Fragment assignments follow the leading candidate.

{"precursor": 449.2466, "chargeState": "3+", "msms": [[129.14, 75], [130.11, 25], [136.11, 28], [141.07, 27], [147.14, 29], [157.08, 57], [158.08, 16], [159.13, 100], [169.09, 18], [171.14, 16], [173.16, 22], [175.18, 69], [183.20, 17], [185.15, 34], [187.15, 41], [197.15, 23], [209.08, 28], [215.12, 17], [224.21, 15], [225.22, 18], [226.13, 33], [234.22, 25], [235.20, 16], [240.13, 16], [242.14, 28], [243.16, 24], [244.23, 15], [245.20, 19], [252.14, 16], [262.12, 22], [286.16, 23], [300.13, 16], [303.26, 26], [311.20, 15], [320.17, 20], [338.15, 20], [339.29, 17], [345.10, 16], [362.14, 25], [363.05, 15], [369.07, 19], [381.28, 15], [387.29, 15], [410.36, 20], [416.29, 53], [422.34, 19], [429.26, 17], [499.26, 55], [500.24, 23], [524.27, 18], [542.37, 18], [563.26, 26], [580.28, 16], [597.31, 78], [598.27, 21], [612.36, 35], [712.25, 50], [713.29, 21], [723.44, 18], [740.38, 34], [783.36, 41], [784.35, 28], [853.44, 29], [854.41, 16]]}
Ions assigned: 175.18: y1; 303.26: y2; 416.29: y3; 563.26: y4; 580.28: y9++; 187.15: b2; 429.26: b4; 215.12: b4++; 542.37: b5; 783.36: b7; 157.08: y1-H2O; 286.16: y2-NH3; 169.09: b2-H2O; 159.13: a2
Peptide matches:
- DANKLQIM(+15.99)LQR (70%)
- EGNKLQIM(+15.99)LQR (5%)
Different peptides fit this precursor.

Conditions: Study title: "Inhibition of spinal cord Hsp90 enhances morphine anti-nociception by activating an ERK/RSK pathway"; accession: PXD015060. The sample material stems from Mus musculus. Sample conditions: material: spinal cord lysate; extract: SDS-PAGE gel slice, in-gel trypsin digest. The instrument used was Orbitrap Fusion Lumos. Fragment tolerance: 0.5 m/z.